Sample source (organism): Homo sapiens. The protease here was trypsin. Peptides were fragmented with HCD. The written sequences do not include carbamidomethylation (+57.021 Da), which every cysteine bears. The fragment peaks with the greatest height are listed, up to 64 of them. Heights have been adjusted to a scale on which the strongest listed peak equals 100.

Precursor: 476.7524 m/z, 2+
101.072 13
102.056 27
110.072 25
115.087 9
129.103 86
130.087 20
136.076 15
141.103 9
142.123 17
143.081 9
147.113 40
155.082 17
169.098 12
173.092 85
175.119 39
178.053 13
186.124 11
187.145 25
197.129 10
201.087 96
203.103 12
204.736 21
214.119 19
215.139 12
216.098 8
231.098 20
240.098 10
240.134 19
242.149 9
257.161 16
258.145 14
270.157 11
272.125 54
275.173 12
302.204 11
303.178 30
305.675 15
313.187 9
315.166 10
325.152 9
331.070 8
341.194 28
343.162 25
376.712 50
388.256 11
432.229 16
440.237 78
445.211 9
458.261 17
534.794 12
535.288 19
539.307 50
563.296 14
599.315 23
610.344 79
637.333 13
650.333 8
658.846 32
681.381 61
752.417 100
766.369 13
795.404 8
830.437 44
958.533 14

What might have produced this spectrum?
AEAAAVHGAR, 99%

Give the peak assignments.
- immonium E, 102.056
- immonium H, 110.072
- AA-CO internal, 115.087
- AA internal, 143.081
- a(2), 173.092
- y(1), 175.119
- b(2), 201.087
- AAA internal, 214.119
- AAV internal, 242.149
- y(5)^2, 270.157
- b(3), 272.125
- y(3), 303.178
- y(6)^2, 305.675
- AAAV internal, 313.187
- a(4), 315.166
- b(4)-H2O, 325.152
- y(7)^2, 341.194
- b(4), 343.162
- y(8)^2, 376.712
- y(9)-H2O^2, 432.229
- y(4), 440.237
- y(5), 539.307
- y(6), 610.344
- b(7), 650.333
- y(7), 681.381
- y(8), 752.417

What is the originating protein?
RNA-binding protein 26 (RBM26, Q5T8P6), residues 938 to 947.

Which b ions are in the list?
b2, b3, b4 and b7.